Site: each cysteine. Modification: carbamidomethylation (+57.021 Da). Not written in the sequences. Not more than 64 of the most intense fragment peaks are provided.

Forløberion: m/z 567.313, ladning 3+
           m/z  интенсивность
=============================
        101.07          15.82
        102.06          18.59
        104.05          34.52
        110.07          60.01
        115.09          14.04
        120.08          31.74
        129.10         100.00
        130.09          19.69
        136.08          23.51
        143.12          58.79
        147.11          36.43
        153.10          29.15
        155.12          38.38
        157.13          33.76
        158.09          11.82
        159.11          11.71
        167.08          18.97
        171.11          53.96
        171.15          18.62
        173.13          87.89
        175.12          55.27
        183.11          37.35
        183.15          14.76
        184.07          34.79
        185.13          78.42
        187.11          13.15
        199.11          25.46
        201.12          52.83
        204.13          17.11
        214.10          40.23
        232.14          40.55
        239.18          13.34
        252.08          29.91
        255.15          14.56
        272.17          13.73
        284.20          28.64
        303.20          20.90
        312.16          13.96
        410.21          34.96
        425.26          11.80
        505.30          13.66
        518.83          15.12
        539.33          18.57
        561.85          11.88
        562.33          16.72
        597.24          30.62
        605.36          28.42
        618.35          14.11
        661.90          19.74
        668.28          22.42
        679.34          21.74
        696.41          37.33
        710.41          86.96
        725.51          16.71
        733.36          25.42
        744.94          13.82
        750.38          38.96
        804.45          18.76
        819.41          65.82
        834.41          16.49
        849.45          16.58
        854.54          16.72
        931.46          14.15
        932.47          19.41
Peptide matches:
#1 IPS[+79.9663]LSLVNTRPAVPR, probability 90%
PTMs: phosphorylation on S3 | Calculated monoisotopic mass: 1698.9182 Da | Cleavages seen: 7 of 14 | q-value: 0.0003 | Source protein: Lysophospholipase nte1 (nte1, Q7S8J1) | Residues: 350-364
Matched peaks: y1-NH3 = 158.09 | y1 = 175.12 | a2 = 183.15 | y2-NH3 = 255.15 | y2 = 272.17 | y9^2 = 505.30 | y5 = 539.33 | y10^2 = 561.85 | y11^2 = 605.36 | y12^2 = 661.90 | y13-H3PO4^2 = 696.41 | y14-H3PO4^2 = 744.94

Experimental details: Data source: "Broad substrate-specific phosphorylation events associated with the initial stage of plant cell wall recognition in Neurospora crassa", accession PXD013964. The material is from Neurospora crassa. The sample: strain: FGSC 2489; genotype: wild type; medium: Vogel's salts, pre-grown on 2% sucrose; treatment: glucomannodextrins; dose: 2 mM; time: 2 minute; extract: IMAC phosphopeptide enrichment. Proteolysis: trypsin. Recorded on Q Exactive.